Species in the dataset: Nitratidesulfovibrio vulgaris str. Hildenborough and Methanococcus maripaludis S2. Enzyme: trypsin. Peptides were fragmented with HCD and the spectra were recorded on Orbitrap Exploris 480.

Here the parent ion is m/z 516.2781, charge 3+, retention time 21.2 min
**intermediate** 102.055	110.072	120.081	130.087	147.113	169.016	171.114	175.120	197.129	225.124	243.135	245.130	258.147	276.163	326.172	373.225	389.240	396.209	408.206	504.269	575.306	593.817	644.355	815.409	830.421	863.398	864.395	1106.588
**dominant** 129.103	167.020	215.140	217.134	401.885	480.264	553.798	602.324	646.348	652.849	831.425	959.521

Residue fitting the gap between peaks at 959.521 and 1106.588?
The gap comes to 147.067. The residue that fits is phenylalanine (F), residue mass 147.068.

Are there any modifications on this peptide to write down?
No, there is none to report.

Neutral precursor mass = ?
A neutral mass of 1545.812 Da follows from (m/z − 1.00728) × 3.

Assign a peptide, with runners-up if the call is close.
ELTPFKGQAADLEK
Certainty: 0.99

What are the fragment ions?
602.324 y11^2 | 215.140 a2 | 831.425 y8 | 401.885 y11^3 | 129.103 y1-H2O | 553.798 y10^2 | 652.849 y12^2 | 646.348 y6 | 217.134 int(PF-CO) | 480.264 y9^2 | 959.521 y9 | 243.135 b2 | 147.113 y1 | 326.172 b3-H2O | 504.269 y4 | 575.306 y5 | 389.240 y3 | 102.055 a1 | 245.130 int(PF) | 1106.588 y10 | 130.087 y1-NH3 | 225.124 b2-H2O | 120.081 F immonium | 258.147 y2-H2O | 373.225 int(PFK) | 593.817 y11-NH3^2